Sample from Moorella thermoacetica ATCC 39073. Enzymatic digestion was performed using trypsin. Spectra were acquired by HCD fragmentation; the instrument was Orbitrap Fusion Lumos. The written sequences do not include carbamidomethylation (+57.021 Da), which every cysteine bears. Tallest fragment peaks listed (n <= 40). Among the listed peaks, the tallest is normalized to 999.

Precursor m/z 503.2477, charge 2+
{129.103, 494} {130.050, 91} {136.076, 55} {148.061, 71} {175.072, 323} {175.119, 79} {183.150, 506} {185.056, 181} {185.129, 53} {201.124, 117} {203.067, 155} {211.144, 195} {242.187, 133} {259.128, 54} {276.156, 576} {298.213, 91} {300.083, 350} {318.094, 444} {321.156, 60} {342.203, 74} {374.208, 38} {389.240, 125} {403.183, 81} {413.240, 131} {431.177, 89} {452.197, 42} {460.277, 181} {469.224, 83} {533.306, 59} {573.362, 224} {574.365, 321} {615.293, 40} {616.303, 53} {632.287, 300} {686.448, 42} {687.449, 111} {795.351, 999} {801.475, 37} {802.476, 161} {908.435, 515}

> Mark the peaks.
{"175.12": "y1", "469.22": "y3", "632.29": "y4", "795.35": "y5", "908.44": "y6", "211.14": "b2", "374.21": "b3", "321.16": "y2-NH3", "452.20": "y3-NH3", "183.15": "a2", "136.08": "imm. Y"}

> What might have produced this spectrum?
PLYYMYR - very strong, 99%

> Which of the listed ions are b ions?
b2 and b3.